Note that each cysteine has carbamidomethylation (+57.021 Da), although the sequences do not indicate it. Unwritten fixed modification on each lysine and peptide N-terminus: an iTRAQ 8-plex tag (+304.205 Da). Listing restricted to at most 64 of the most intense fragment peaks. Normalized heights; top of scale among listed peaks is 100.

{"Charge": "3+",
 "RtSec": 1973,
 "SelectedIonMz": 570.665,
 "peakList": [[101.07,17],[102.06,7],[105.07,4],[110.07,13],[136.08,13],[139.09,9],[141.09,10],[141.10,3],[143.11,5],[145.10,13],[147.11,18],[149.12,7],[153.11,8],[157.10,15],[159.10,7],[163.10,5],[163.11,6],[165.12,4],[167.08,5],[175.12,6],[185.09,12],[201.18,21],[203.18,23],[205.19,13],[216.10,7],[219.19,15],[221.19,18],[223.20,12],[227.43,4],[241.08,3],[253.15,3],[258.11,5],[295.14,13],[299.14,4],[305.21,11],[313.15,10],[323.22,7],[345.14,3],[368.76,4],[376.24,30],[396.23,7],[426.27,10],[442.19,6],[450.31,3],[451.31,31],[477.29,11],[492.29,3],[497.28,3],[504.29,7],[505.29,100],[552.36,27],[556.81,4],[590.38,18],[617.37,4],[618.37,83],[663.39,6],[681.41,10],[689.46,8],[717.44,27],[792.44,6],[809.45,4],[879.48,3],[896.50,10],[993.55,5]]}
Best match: AELVPSQETK
Certainty: confident
Molecular formula: C61[13C]14H128N18[15N]2O24
Explained intensity: 58%
Bonds covered: 9 of 9
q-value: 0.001
Protein's organism: Capra hircus
Order not fixed by the main ion series: none
Fragment annotation: 101.07 = immonium Q, 102.06 = immonium E, 157.10 = internal PS-CO, 167.08 = internal PS-H2O, 185.09 = internal PS, 216.10 = internal SQ, 258.11 = internal QE, 305.21 = tag ion, 376.24 = b1, 396.23 = y4-H2O++, 451.31 = y1, 477.29 = a2, 497.28 = y6++, 505.29 = b2, 552.36 = y2, 590.38 = a3, 618.37 = b3, 663.39 = y3-H2O, 681.41 = y3, 717.44 = b4, 792.44 = y4-NH3, 809.45 = y4, 896.50 = y5, 993.55 = y6

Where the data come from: Derived from Capra hircus. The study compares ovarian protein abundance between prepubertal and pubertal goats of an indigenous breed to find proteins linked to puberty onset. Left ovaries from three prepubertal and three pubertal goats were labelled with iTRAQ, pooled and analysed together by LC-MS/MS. Sample conditions: strain: Anhui white goat; material: ovary; itraq mix: prepubertal and pubertal ovaries. The digest was prepared with trypsin. The peptides were measured on Q Exactive HF.